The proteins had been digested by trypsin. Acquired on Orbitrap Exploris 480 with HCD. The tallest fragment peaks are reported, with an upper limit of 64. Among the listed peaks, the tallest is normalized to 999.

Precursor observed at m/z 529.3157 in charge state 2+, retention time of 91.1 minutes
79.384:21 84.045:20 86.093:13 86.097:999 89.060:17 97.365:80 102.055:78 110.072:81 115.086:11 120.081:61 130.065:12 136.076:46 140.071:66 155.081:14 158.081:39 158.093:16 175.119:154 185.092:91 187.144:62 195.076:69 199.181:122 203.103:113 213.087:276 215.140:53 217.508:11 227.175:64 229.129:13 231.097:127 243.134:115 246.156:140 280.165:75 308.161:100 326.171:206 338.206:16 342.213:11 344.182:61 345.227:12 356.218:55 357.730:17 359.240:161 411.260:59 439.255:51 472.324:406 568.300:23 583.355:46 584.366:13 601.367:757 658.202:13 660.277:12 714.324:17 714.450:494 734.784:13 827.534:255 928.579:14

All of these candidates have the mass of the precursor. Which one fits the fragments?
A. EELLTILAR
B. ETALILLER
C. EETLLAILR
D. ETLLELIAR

Pick D, ETLLELIAR.

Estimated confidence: secure, 99%
Annotated peaks: 84.045 (immonium E-18), 86.097 (immonium L/I), 102.055 (a1), 158.093 (y1-17), 175.119 (y1), 187.144 (int TL-28), 199.181 (int LL-28), 203.103 (a2), 213.087 (b2-18), 215.140 (int TL), 227.175 (int LL), 229.129 (y2-17), 231.097 (b2), 243.134 (int LE), 246.156 (y2), 326.171 (b3-18), 338.206 (int LLE-18), 342.213 (y3-17), 344.182 (b3), 356.218 (int LLE), 357.730 (y6(2+)), 359.240 (y3), 439.255 (b4-18), 472.324 (y4), 568.300 (b5-18), 583.355 (y5-18), 601.367 (y5), 714.450 (y6), 827.534 (y7), 928.579 (y8)